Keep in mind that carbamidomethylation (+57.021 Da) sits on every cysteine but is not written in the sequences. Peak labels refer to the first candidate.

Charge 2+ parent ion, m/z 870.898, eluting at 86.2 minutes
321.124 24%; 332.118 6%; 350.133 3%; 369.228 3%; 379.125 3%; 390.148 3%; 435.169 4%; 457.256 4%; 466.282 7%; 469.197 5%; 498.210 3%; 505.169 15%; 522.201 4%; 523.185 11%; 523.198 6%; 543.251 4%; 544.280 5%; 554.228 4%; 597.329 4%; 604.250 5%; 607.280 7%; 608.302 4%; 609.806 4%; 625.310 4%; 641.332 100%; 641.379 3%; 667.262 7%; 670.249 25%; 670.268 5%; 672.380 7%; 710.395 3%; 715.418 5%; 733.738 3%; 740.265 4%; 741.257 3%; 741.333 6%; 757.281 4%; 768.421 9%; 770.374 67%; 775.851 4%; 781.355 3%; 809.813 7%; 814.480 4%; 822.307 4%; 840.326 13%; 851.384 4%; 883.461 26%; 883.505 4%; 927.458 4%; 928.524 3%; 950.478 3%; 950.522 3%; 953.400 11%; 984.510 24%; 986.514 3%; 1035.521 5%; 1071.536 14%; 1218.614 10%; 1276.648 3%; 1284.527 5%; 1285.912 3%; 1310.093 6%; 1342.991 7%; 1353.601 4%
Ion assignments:
457.256  y4
544.280  y5
641.332  y6
770.374  y7
883.461  y8
984.510  y9
1071.536  y10
1218.614  y11
609.806  y11++
321.124  b2
523.185  b4
670.249  b5
757.281  b6
1284.527  b11
775.851  y14-NH3++
390.148  b3-H2O
505.169  b4-H2O
840.326  b7-H2O
953.400  b8-H2O
350.133  int. FSD
Call: (ac)-MFSDFSTLEPSGPQR (confidence 99%)
Molecular formula: C76H113N19O26S
Matched intensity: 65%
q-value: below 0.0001
Protein: protein-glutamine gamma-glutamyltransferase (LOC113066051, A0A6P6MBV7)
Position in protein: 1-15
Neutral mass: 1739.781 Da
Residues whose order the peaks leave open: M1-F2, S3-D4, G12-R15

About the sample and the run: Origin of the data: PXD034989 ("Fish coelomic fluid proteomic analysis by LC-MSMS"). The proteins had been digested by trypsin. Analysis was carried out on timsTOF Pro.